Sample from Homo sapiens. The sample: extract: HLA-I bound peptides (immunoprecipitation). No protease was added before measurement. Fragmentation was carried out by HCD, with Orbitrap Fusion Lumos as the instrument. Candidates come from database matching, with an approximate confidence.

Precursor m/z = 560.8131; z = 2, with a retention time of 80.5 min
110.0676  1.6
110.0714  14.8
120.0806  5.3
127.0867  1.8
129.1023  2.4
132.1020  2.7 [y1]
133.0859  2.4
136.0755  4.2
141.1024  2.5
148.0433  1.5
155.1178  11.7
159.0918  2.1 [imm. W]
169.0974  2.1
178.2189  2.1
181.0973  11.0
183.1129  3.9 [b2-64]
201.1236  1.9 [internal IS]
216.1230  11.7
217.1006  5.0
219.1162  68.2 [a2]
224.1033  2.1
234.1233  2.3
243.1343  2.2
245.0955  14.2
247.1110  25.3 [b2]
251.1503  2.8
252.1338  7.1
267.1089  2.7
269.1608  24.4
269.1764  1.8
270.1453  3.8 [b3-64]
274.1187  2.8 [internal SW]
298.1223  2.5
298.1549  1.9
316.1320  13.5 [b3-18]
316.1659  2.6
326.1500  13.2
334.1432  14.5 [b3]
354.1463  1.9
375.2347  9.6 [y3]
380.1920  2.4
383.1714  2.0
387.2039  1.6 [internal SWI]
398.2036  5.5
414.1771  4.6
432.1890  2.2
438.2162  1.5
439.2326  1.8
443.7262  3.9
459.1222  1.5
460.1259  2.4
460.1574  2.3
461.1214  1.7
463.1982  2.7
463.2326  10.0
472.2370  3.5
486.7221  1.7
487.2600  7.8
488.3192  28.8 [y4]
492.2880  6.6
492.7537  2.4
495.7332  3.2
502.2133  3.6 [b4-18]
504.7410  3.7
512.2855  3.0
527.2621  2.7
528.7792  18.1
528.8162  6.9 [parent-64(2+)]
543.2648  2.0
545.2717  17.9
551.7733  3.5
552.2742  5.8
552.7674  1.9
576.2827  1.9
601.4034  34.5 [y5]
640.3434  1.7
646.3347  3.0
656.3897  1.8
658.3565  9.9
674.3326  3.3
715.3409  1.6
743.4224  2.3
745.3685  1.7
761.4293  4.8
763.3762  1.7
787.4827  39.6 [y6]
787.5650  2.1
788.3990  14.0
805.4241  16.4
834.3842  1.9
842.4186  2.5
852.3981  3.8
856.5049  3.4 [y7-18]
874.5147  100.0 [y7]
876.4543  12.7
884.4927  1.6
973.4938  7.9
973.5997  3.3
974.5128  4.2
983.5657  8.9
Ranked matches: {"M(+15.99)VSWIISRL": "almost certain, 99%"}
Mods: oxidation on M1
Error: +0.5 ppm
Matched intensity: 48%
Bond coverage: 6 of 8
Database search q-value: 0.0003
Precursor neutral mass: 1119.612 Da
Stretches of unproven order: M1-V2, S7-R8
Likely also present: M(+15.99)PAFIFEHI [z=2] - b2 245.0955, y2 269.1608, y3 398.2036, b4 463.1982, y4 545.2717, b5 576.2827, y5 658.3565, y6 805.4241, b7 852.3981